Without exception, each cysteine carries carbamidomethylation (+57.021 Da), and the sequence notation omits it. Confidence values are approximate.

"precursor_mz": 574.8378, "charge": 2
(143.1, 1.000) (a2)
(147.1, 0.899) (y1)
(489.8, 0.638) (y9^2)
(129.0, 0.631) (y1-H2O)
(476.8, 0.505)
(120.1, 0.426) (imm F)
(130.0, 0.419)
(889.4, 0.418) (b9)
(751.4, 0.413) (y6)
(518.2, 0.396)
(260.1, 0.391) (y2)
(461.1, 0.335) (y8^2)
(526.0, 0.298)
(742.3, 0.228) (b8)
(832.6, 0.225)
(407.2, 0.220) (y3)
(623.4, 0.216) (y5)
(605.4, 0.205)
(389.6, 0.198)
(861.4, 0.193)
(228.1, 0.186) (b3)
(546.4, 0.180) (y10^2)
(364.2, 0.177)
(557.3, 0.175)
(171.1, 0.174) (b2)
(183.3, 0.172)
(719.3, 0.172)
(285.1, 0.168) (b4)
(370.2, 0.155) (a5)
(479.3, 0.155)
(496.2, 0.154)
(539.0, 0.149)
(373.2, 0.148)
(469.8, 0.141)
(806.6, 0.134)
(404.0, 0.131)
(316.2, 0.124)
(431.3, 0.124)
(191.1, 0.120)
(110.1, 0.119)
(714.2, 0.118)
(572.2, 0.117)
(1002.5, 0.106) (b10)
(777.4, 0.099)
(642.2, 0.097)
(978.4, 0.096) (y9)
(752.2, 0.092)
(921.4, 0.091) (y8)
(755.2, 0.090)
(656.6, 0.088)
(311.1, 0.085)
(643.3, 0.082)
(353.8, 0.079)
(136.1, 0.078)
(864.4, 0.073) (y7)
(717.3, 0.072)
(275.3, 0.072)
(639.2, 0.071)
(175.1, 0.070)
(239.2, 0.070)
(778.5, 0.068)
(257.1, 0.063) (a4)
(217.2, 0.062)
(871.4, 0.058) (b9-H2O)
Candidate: GLGGLKSEFLK
Chance of being right: 99%
Molecular formula: C53H89N13O15 | Error: +0.8 ppm | Intensity explained: 54% | Order not shown by the fragments: S7-E8

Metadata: The data also support Vero E6 genome annotation and spectral libraries for DIA and PRM assays of viral proteins. The protease used was trypsin. The instrument was Orbitrap Fusion Lumos. Fragments were measured at unit resolution, so match them within 0.5 m/z.